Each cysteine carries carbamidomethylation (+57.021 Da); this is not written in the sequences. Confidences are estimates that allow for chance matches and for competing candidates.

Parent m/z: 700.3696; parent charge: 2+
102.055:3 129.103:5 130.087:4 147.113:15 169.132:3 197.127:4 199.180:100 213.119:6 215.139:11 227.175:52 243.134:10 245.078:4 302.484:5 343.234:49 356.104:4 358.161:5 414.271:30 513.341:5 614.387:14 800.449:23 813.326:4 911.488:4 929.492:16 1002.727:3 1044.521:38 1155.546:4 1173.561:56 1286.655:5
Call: ILEDEGETVAPVK
Est. probability: 0.99
Other contenders: none
Mods: none
Molecular formula: C61H102N14O23
Monoisotopic mass: 1398.7242 Da
Error: +0.3 ppm
Matched intensity: 96%
Measured neutral mass: 1398.725 Da
Order taken from the database: G6-E7, P11-V12
Assignments: 102.055 (immonium E), 129.103 (y1-H2O), 130.087 (y1-NH3), 147.113 (y1), 169.132 (int PV-CO), 197.127 (int PV), 199.180 (a2), 215.139 (int LE-CO), 227.175 (b2), 243.134 (int LE), 245.078 (int ED), 343.234 (y3), 358.161 (int LED), 414.271 (y4), 513.341 (y5), 614.387 (y6), 800.449 (y8), 911.488 (y9-H2O), 929.492 (y9), 1044.521 (y10), 1155.546 (y11-H2O), 1173.561 (y11), 1286.655 (y12)

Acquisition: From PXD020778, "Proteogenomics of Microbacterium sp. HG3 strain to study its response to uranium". Derived from Microbacterium sp. Experimental condition: strain: HG3. Proteolysis was carried out with trypsin. Tandem mass spectra were obtained on Q Exactive HF.